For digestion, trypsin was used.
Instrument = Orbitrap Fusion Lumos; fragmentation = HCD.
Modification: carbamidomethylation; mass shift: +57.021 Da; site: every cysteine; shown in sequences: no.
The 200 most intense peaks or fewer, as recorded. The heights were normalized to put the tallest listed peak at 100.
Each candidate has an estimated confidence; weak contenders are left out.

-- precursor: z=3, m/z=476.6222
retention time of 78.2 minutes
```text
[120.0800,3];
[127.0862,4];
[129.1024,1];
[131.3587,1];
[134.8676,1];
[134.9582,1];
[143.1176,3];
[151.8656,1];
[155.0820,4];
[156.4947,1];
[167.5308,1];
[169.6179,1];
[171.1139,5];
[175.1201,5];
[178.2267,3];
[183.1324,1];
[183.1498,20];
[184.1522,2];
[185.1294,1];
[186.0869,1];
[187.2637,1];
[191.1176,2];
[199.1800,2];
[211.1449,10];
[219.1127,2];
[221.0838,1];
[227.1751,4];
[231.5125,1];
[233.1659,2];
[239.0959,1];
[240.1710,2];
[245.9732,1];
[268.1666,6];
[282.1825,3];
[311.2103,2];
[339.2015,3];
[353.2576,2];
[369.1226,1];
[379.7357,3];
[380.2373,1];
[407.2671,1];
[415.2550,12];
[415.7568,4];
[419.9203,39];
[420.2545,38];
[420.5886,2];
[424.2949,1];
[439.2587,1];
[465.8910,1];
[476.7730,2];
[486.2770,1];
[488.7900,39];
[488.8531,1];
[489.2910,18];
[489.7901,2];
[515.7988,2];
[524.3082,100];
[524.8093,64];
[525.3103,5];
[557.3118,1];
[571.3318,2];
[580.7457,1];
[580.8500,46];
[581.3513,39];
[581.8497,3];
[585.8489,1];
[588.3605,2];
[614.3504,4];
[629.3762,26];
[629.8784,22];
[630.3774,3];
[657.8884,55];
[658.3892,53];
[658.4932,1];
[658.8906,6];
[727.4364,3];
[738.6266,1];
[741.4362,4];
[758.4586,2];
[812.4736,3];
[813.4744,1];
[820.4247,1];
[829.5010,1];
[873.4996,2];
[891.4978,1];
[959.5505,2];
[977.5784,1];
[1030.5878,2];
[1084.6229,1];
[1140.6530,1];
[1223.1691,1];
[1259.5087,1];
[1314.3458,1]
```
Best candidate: LGPLAFAGLSGLRR
Posterior probability: 0.99
Modified residues: none
Monoisotopic mass: 1426.8409 Da
Intensity explained: 92%
Backbone bonds with an ion: 9 of 13
Neutral mass: 1426.845 Da
Stretches of unproven order: G8-L9, S10-R13
Interpreted peaks:
ion	m/z
F immonium	120.0800
internal GP-CO	127.0862
a2+	143.1176
internal GP	155.0820
b2+	171.1139
y1+	175.1201
internal PL-CO	183.1498
internal PL-CO M+1	184.1522
internal LA	185.1294
internal AF-CO	191.1176
internal PL	211.1449
internal AF	219.1127
a3+	240.1710
b3+	268.1666
internal PLA	282.1825
internal GPLA	339.2015
y7++	379.7357
y7++ M+1	380.2373
y8++	415.2550
y8++ M+1	415.7568
y12+++	419.9203
y12+++ M+1	420.2545
y12+++ M+2	420.5886
y9++	488.7900
y9++ M+1	489.2910
y9++ M+2	489.7901
y10-NH3++	515.7988
y10++	524.3082
y10++ M+1	524.8093
y10++ M+2	525.3103
internal PLAFAG	557.3118
y5-NH3+	571.3318
y11++	580.8500
y11++ M+1	581.3513
y11++ M+2	581.8497
y5+	588.3605
y12++	629.3762
y12++ M+1	629.8784
y12++ M+2	630.3774
y13++	657.8884
y13++ M+1	658.3892
y13++ M+2	658.8906
y7-NH3+	741.4362
y7+	758.4586
y8-NH3+	812.4736
y8-NH3+ M+1	813.4744
y8+	829.5010
y9-NH3+	959.5505
y10-NH3+	1030.5878